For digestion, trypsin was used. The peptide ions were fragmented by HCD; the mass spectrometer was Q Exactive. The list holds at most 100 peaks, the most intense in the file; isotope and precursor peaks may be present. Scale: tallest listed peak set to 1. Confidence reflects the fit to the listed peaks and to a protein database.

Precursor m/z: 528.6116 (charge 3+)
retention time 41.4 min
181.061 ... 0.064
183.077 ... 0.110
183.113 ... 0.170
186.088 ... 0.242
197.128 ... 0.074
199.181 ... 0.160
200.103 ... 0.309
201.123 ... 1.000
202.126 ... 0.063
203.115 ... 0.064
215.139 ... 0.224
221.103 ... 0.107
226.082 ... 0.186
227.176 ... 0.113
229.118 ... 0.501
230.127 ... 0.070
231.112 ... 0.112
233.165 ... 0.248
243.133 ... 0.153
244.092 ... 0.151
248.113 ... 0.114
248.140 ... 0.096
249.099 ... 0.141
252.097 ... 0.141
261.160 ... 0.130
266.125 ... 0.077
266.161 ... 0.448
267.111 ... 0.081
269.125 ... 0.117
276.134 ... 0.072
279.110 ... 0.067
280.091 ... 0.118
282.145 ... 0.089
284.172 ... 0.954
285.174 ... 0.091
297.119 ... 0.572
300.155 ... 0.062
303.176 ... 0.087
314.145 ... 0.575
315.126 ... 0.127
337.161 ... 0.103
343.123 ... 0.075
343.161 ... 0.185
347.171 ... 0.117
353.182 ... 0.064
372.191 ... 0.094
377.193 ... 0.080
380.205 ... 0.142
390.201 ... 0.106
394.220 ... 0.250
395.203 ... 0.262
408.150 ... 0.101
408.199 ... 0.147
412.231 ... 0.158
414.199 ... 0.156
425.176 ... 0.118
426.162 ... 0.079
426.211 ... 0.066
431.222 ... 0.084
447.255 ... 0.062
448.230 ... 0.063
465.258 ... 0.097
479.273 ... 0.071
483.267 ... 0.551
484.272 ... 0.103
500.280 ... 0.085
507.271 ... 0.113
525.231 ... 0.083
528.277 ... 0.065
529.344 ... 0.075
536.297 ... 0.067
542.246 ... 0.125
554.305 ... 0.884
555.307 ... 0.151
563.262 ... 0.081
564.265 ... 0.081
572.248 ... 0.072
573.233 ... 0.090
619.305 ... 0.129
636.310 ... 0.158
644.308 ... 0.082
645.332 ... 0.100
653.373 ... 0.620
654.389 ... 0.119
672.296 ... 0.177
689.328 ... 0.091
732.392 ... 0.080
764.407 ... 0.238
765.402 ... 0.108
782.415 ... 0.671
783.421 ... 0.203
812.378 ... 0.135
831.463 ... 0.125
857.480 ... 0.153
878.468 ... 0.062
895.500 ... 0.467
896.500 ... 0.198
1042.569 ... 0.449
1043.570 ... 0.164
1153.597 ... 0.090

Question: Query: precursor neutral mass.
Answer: Applying (m/z − 1.00728) × 3 yields 1582.813 Da.

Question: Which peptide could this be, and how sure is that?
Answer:
1) VENAQFLEVAAQHK [0.99]

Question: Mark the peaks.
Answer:
201.12	a2
284.17	y2
554.31	y5
782.42	y7
653.37	y6
314.15	int. NAQ
483.27	y4
229.12	b2
895.50	y8
1042.57	y9
266.16	y2-H2O
200.10	int. AQ
395.20	y3-NH3
394.22	y3-H2O
233.17	int. FL-CO
186.09	int. NA
764.41	y7-H2O
215.14	int. LE-CO
783.42	y7 isotope
896.50	y8 isotope
226.08	int. EN-H2O
343.16	b3
672.30	b6-NH3
1043.57	y9 isotope
412.23	y3
414.20	b4
243.13	int. LE
555.31	y5 isotope
244.09	int. EN
408.20	int. AAQH
261.16	int. FL
347.17	int. AQF
390.20	int. FLE
484.27	y4 isotope
337.16	int. AQH
465.26	y4-H2O
248.14	int. QF-CO
372.19	int. FLE-H2O
689.33	b6
285.17	y2 isotope
1153.60	y10-NH3
282.15	int. EVA-H2O
525.23	b5-NH3
266.13	int. QH
276.13	int. QF
202.13	a2 isotope
878.47	y8-NH3
300.16	int. EVA